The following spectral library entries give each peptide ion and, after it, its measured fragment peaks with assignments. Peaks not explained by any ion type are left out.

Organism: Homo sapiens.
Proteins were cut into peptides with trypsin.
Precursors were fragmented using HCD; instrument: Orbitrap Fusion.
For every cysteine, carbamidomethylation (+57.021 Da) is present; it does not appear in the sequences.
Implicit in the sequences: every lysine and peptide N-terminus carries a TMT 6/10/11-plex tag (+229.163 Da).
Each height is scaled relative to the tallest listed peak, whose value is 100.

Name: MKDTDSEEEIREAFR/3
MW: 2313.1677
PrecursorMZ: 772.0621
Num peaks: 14
175.119 28 y1
230.170 70 tag ion
393.224 8 y3
396.229 21 y6^2
417.251 6 b3^2
460.750 8 y7^2
522.267 9 y4
525.288 26 b5^2
633.311 47 y10^2
741.341 18 y12^2
766.391 100 prec-NH3^3
833.501 20 b3
1049.572 31 b5
1070.522 20 b14^2
ID confidence: firm, 99%

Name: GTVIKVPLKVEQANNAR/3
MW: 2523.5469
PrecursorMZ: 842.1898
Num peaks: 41
175.119 23 y1
201.123 7 int(TV)
229.118 5 int(VE)
230.170 45 tag ion
246.157 4 y2
287.192 9 b1
388.238 8 b2
474.245 4 y4
479.329 28 b5^2
487.307 13 b3
528.863 49 b6^2
545.279 4 y5
600.392 10 b4
629.857 6 y9^2
633.932 11 b8^2
673.339 21 y6
734.927 40 y11^2
802.379 7 y7
812.561 18 b9^2
836.184 22 prec-H2O^3
836.517 100 prec-NH3^3
862.090 7 b10^2
901.452 20 y8
926.616 13 b11^2
927.123 17 b11^2+i
957.649 22 b5
963.086 6 y13^2
963.586 12 y13^2+i
1019.628 10 y14^2
1026.165 5 b13^2
1056.719 24 b6
1069.166 6 y15^2
1083.175 4 b14^2
1119.698 5 y16^2
1140.200 9 b15^2
1167.201 4 b16-NH3^2
1175.715 35 b16^2
1258.701 8 y9
1451.822 4 y11-NH3
1468.845 57 y11
1567.903 9 y12
ID confidence: firm, 99%

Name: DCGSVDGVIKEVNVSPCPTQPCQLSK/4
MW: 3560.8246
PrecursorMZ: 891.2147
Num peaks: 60
101.071 3 imm Q
133.043 5 imm C(cam)
171.113 3 int(PT-CO)
181.097 3 int(PT-H2O)
199.108 3 int(PT)
230.096 11 int(PC-CO)
230.170 7 tag ion
258.091 24 int(PC)
289.096 3 int(CQ)
309.155 8 int(PTQ-H2O)
327.166 11 int(PTQ)
345.122 2 int(SPC)
345.197 3 b1
376.275 11 y1
386.149 10 int(QPC)
432.744 2 y5^2
456.190 2 int(PCPT)
463.308 35 y2
472.758 2 y6-NH3^2
481.271 24 y6^2
499.232 3 int(PCQL)
536.295 4 y7-H2O^2
576.392 21 y3
584.250 5 int(PCPTQ)
635.838 2 y9-NH3^2
644.350 9 y9^2
649.283 3 b4
687.423 4 y4-NH3
704.451 16 y4
745.408 9 b10^2
748.350 3 b5
772.893 4 y11^2
809.931 14 b11^2
859.464 16 b12^2
863.377 18 b6
864.481 9 y5
916.486 27 b13^2
920.398 6 b7
943.520 2 y6-H2O
944.514 4 y6-NH3
957.512 2 b14-NH3^2
961.534 100 y6
966.020 39 b14^2
1000.529 16 b15-H2O^2
1009.536 58 b15^2
1019.466 8 b8
1072.566 4 y7-NH3
1089.591 4 y7
1129.568 3 b17-NH3^2
1132.550 3 b9
1138.077 30 b17^2
1190.642 2 y8
1228.123 5 b19-H2O^2
1237.130 6 b19^2
1270.671 2 y9-NH3
1287.685 10 y9
1292.159 3 b20-H2O^2
1292.653 5 b20-NH3^2
1301.157 8 b20^2
1931.023 2 b14
ID confidence: firm, 99%

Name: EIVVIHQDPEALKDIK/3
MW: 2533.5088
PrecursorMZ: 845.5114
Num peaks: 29
110.071 18 imm H
230.170 43 tag ion
359.212 12 b1
376.275 18 y1
381.152 5 int(HQD)
472.296 12 b2
489.360 22 y2
571.366 20 b3
573.387 14 y6^2
582.336 13 b8^2
604.387 5 y3
670.436 33 b4
686.435 100 y8^2
743.949 6 y9^2
783.518 32 b5
807.979 8 y10^2
839.836 9 prec-NH3^3
876.508 15 y11^2
883.510 8 int(PEALKD)
920.578 9 b6
933.048 8 y12^2
933.547 11 y12^2+i
961.644 6 y4
982.590 8 y13^2
1023.590 8 b14^2
1024.089 12 b14^2+i
1048.636 4 b7
1163.665 36 b8
1371.865 18 y8
ID confidence: firm, 99%

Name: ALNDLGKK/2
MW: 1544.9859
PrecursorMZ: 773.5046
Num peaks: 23
230.170 100 tag ion
273.212 15 a1
301.207 42 b1
376.276 32 y1
386.297 5 a2
414.290 22 b2
452.324 45 y4^2
528.335 18 b3
585.868 11 b7^2
586.368 11 b7^2+i
623.402 11 y7^2
643.361 94 b4
733.536 12 y2
756.445 16 b5
764.493 26 prec-H2O^2
764.989 59 prec-NH3^2
790.552 31 y3
813.466 10 b6
903.639 72 y4
1018.665 19 y5
1132.709 41 y6
1170.726 20 b7
1245.791 44 y7
ID confidence: firm, 99%